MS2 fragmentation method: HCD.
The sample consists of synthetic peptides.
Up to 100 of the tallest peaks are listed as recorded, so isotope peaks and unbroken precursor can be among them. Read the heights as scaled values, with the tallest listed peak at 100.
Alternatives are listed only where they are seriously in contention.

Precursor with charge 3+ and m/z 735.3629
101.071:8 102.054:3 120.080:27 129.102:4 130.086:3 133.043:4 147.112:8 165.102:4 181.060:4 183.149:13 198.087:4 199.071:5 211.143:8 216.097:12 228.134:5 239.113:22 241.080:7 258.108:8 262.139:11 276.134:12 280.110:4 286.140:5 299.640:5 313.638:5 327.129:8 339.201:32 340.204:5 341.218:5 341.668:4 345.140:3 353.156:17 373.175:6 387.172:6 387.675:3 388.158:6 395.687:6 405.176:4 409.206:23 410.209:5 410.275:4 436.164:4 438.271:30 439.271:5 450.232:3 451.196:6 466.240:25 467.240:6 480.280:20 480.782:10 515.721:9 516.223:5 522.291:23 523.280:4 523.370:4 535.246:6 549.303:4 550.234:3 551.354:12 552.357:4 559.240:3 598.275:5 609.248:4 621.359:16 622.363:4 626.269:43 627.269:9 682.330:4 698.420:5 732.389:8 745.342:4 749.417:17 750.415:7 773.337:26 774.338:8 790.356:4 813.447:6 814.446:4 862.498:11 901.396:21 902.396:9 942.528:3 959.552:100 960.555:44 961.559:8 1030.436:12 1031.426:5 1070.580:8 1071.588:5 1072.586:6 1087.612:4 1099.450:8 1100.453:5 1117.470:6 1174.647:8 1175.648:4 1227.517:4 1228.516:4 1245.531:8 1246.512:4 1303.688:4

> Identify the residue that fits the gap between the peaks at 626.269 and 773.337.
Gap 147.068: phenylalanine (F), residue mass 147.068.

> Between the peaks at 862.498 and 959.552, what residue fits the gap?
With a residue mass of 97.053, proline (P) matches the gap of 97.054.

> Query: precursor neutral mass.
With 1.00728 as the proton mass, (m/z − 1.00728) × 3 = 2203.067 Da.

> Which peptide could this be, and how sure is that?
THNIC[Carbamidomethyl]FQESQPLQVIFDK
Reliability: 0.99

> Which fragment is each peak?
- y8, 959.552
- y8 isotope, 960.555
- b5, 626.269
- internal QPL, 339.201
- internal PLQV, 438.271
- immonium F, 120.080
- b6, 773.337
- b4, 466.240
- y3, 409.206
- y4, 522.291
- b2, 239.113
- b7, 901.396
- y8++, 480.280
- b3, 353.156
- y6, 749.417
- y5, 621.359
- internal PL-CO, 183.149
- internal SQ, 216.097
- internal PLQVI, 551.354
- internal FQ, 276.134
- b8, 1030.436
- y7, 862.498
- y2, 262.139
- y8++ isotope, 480.782
- b5 isotope, 627.269
- b7 isotope, 902.396
- b8++, 515.721
- b6 isotope, 774.338
- y10, 1174.647
- internal QES-H2O, 327.129
- y1, 147.112
- y8 2nd isotope, 961.559
- b9-H2O, 1099.450
- internal QE, 258.108
- y6-NH3, 732.389
- y9-NH3, 1070.580
- immonium Q, 101.071
- internal PL, 211.143
- b10, 1245.531
- y6 isotope, 750.415
- b6++, 387.172
- b9, 1117.470
- b7++, 451.196
- b4 isotope, 467.240
- y9-NH3 2nd isotope, 1072.586
- b8++ isotope, 516.223
- internal QPL isotope, 340.204
- internal PLQVIF, 698.420
- a5, 598.275
- internal LQV, 341.218
- internal PLQV isotope, 439.271
- internal NI, 228.134
- y9-NH3 isotope, 1071.588
- y3 isotope, 410.209
- b9-H2O isotope, 1100.453
- b5++, 313.638
- immonium C(cam), 133.043
- b10-H2O, 1227.517
- y1-H2O, 129.102
- internal C[Carbamidomethyl]FQ, 436.164
- b10-H2O isotope, 1228.516
- y11, 1303.688
- internal FQE, 405.176
- y10 isotope, 1175.648
- internal PLQVI isotope, 552.357
- a6, 745.342
- y5 isotope, 622.363
- y9, 1087.612
- internal SQ-H2O, 198.087
- b5-NH3, 609.248
- b9++, 559.240
- b9-H2O++, 550.234
- y1-NH3, 130.086
- immonium E, 102.054
- internal QES, 345.140
- y8-NH3, 942.528
- b6++ isotope, 387.675

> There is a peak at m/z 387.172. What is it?
Peak m/z 387.172 -> b6++: the first 6 residues (THNICF), charge 2+.

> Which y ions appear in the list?
y1, y2, y3, y4, y5, y6, y7, y8, y9, y10 and y11.

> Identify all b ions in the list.
b2, b3, b4, b5, b6, b7, b8, b9 and b10.